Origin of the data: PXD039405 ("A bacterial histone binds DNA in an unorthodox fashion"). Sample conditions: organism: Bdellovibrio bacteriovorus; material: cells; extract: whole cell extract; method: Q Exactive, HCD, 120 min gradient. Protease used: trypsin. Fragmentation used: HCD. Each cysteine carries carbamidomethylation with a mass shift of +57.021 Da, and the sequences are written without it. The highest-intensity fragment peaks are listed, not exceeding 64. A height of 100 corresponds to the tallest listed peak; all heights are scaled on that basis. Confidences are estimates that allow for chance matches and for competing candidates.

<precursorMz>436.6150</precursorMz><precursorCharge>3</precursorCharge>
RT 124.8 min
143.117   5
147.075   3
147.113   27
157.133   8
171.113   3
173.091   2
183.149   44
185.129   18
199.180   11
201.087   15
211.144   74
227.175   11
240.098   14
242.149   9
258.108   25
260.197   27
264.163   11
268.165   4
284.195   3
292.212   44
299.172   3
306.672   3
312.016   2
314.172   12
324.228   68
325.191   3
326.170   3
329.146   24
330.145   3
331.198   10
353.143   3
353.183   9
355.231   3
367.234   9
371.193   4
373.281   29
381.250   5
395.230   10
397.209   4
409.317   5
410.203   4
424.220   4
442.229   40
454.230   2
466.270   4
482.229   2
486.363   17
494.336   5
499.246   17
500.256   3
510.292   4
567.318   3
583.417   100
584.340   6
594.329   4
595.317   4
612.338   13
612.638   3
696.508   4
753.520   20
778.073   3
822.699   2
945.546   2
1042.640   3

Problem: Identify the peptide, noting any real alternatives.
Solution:
1) IAEQIGLPIIIK | 0.99

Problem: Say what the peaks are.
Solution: 147.113 y1, 260.197 y2, 373.281 y3, 486.363 y4, 583.417 y5, 292.212 y5^2+, 696.508 y6, 753.520 y7, 185.129 b2, 314.172 b3, 442.229 b4, 612.338 b6, 424.220 b4-18, 594.329 b6-18, 157.133 a2, 584.340 a6, 143.117 internal IG-28, 171.113 internal IG, 173.091 internal AE-28, 183.149 internal LP-28, 199.180 internal II-28, 201.087 internal AE, 211.144 internal LP, 227.175 internal II, 240.098 internal EQ-18, 242.149 internal QI, 258.108 internal EQ, 268.165 internal GLP, 284.195 internal IGL, 299.172 internal QIG, 324.228 internal LPI, 329.146 internal AEQ, 353.183 internal EQI-18, 371.193 internal EQI, 381.250 internal IGLP

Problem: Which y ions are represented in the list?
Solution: y1, y2, y3, y4, y5, y6 and y7.

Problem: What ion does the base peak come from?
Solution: The peak at m/z 583.417 belongs to y5, i.e. the last 5 residues (PIIIK), charge 1+.